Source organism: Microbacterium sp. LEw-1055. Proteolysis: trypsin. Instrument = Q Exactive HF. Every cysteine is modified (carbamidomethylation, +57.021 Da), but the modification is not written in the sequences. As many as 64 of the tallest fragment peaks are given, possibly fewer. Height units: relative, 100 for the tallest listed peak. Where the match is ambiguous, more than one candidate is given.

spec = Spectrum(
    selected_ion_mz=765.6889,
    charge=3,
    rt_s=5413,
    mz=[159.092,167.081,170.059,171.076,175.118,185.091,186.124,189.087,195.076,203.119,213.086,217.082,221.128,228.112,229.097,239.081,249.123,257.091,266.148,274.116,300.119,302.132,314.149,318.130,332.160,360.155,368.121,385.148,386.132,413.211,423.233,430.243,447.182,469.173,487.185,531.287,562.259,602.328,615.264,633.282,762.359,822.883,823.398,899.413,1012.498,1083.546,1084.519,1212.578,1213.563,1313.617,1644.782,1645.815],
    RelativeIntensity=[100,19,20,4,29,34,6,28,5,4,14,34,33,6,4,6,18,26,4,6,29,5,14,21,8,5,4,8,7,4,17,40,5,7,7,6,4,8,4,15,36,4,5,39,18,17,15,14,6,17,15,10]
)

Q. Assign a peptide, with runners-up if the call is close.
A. WSETFPSFTEALHCATPGTR
Estimated probability: 99%
Competing matches: none found

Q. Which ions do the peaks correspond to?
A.
- imm(W), 159.092
- PS-H2O internal, 167.081
- y1, 175.118
- PS internal, 185.091
- SE-CO internal, 189.087
- SE internal, 217.082
- TF-CO internal, 221.128
- TF internal, 249.123
- y5++, 266.148
- b2, 274.116
- SET-H2O internal, 300.119
- TEA internal, 302.132
- FPS-H2O internal, 314.149
- SET internal, 318.130
- FPS internal, 332.160
- b3-H2O, 385.148
- y4-NH3, 413.211
- y4, 430.243
- y5, 531.287
- y6, 602.328
- y7, 762.359
- y15++, 822.883
- y8, 899.413
- y9, 1012.498
- y10, 1083.546
- y11, 1212.578
- y12, 1313.617
- y15, 1644.782

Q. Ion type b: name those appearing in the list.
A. b2.

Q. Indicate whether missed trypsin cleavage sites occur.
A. Count: 0.